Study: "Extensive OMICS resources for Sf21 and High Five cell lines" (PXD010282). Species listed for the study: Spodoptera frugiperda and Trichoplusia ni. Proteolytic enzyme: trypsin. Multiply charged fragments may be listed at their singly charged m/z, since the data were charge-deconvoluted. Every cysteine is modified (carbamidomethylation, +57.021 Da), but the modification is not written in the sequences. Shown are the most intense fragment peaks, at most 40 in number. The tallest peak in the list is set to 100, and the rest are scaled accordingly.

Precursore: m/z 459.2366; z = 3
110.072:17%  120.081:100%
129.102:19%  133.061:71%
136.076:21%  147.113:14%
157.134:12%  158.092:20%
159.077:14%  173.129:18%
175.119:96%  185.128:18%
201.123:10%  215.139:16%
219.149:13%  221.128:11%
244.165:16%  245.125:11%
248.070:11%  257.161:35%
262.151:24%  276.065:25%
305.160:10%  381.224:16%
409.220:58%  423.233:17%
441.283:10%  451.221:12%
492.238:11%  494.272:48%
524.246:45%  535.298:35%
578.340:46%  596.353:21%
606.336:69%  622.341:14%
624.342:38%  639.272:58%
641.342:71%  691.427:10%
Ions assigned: 175.119 -> y(1), 262.151 -> y(2), 409.220 -> y(3), 524.246 -> y(4), 639.272 -> y(5), 624.342 -> b(6), 158.092 -> y(1)-17, 245.125 -> y(2)-17, 381.224 -> b(3)-18, 535.298 -> b(5)-18, 606.336 -> b(6)-18, 215.139 -> a(2), 596.353 -> a(6), 157.134 -> internal-AL-28, 185.128 -> internal-AL, 120.081 -> F immonium
Sequences that fit:
1. ELRPGALDDFSR, probability 99%
Modifications: none
Chemical formula: C59H94N18O20
Calculated monoisotopic mass: 1374.6892 Da
Share of listed intensity explained: 54%
Cleavages seen: 6 of 11
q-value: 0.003
Neutral mass: 1374.688 Da